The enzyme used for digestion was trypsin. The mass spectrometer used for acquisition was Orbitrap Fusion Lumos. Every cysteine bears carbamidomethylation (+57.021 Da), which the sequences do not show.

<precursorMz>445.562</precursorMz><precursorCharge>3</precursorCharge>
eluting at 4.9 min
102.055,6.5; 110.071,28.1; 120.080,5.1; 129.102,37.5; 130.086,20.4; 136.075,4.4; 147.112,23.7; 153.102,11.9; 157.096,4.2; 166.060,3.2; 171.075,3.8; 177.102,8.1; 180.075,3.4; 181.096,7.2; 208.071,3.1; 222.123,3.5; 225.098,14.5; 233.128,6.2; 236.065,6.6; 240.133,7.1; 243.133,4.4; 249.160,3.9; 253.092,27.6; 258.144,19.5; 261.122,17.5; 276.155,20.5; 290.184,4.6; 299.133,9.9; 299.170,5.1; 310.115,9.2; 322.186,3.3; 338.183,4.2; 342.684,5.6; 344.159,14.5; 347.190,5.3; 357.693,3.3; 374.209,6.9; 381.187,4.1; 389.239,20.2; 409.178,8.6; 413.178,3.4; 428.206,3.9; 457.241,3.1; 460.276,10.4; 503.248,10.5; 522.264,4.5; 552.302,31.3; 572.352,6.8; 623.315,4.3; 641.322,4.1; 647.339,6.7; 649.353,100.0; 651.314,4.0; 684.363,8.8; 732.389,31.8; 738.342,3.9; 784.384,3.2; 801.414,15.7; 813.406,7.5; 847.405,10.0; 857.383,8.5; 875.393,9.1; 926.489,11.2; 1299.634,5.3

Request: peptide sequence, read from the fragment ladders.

The precursor ion (m/z 445.562, charge 3+) has a neutral mass of 1333.664 Da.

y series | from C-terminus | start H2O + H+ (19.018):
y1 147.112: +128.094 = K
y2 276.155: +129.043 = E
y3 347.190: +71.035 = A
y4 460.276: +113.086 = L/I
y6 684.363: +224.087 = a gap, perhaps H + S
y7 813.406: +129.043 = E
y8 926.489: +113.083 = L/I
The last y ion falls 408.18 short of MH+, which corresponds to an unread stretch

Starting from a proton (1.007), the b series reads from the N-terminus:
b2 253.092: +252.085 = a gap, perhaps D + H
b3 310.115: +57.023 = G
b4 409.178: +99.063 = V
b5 522.264: +113.086 = L/I
b6 651.314: +129.050 = E
b7 738.342: +87.028 = S
b8 875.393: +137.051 = H

The steps fix [gap 252.085]GVLESHLAEK, where a mass stands for residues that they leave open. Leu and Ile weigh the same, so both are written L.

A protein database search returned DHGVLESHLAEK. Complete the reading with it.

Gap 252.085 -> DH (252.086)
The peptide's calculated mass is 1333.663 Da.

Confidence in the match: high, 99%
Labelled peaks: 102.055 -> imm(E), 110.071 -> imm(H), 129.102 -> y1-18, 130.086 -> y1-17, 147.112 -> y1, 225.098 -> a2, 253.092 -> b2, 258.144 -> y2-18, 276.155 -> y2, 299.170 -> y5^2, 310.115 -> b3, 322.186 -> internal HLA, 338.183 -> internal SHL, 342.684 -> y6^2, 347.190 -> y3, 381.187 -> a4, 409.178 -> b4, 460.276 -> y4, 522.264 -> b5, 623.315 -> a6, 651.314 -> b6, 684.363 -> y6, 738.342 -> b7, 813.406 -> y7, 847.405 -> a8, 857.383 -> b8-18, 875.393 -> b8, 926.489 -> y8